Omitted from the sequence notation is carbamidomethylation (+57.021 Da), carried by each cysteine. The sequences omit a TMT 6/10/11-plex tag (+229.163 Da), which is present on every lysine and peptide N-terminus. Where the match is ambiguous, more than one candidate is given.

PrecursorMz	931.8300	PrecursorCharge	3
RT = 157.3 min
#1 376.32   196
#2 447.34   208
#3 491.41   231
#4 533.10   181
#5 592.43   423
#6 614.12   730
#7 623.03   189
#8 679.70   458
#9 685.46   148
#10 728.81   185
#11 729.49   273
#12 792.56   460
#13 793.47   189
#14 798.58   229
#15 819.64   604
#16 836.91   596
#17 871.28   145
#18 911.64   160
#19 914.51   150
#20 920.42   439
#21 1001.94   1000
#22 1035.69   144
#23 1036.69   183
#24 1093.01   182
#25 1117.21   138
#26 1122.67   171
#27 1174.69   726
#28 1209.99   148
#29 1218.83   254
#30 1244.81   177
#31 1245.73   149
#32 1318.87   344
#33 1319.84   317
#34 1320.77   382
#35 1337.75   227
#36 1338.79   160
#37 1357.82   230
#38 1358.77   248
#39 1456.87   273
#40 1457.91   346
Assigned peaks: {"376.32": "y1 +K", "491.41": "y2 +D", "592.43": "y3 +T", "792.56": "y5 +SL", "1035.69": "y7 +NE", "1122.67": "y8 +S", "1337.75": "y10 +NT", "685.46": "b5", "798.58": "b6 +L", "1244.81": "b10", "623.03": "b10 2+", "1357.82": "b11 +I", "679.70": "b11 2+", "1456.87": "b12 +V", "728.81": "b12 2+", "836.91": "b14 2+ +NT", "1001.94": "b17 2+ +SNE", "1209.99": "b21 2+", "1320.77": "y10-NH3", "871.28": "b15-H2O 2+", "793.47": "y5 M+1", "1245.73": "b10 M+1", "1338.79": "y10 M+1"}
Suggested sequence: GDVALLNCTAIVNTSNESLTDK, 99%
Modifications: only the fixed ones | Calculated mass: 2792.4632 Da | Share of listed intensity explained: 54% | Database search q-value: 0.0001 | Source protein: Ganglioside-induced differentiation-associated protein 2 (GDAP2, Q9NXN4)

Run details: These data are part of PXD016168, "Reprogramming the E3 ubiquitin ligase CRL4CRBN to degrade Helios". In terms of species, the sample is from Homo sapiens. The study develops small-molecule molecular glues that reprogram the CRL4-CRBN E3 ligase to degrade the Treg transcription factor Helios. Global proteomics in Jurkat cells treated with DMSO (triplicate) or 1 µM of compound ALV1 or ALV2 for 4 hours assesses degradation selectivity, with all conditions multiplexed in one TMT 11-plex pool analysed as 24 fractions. Conditions of this sample: run type: fraction series; strain: Jurkat; material: cells; health: T-cell acute lymphoblastic leukemia cell line; time: 4 hours; tmt channels: vehicle (DMSO) x3, ALV1 1 µM, ALV2 1 µM; fraction: 10. Protease: trypsin. Instrument = Orbitrap Fusion Lumos; fragmentation = CID. Fragment masses are of low resolution, good to about 0.5 m/z.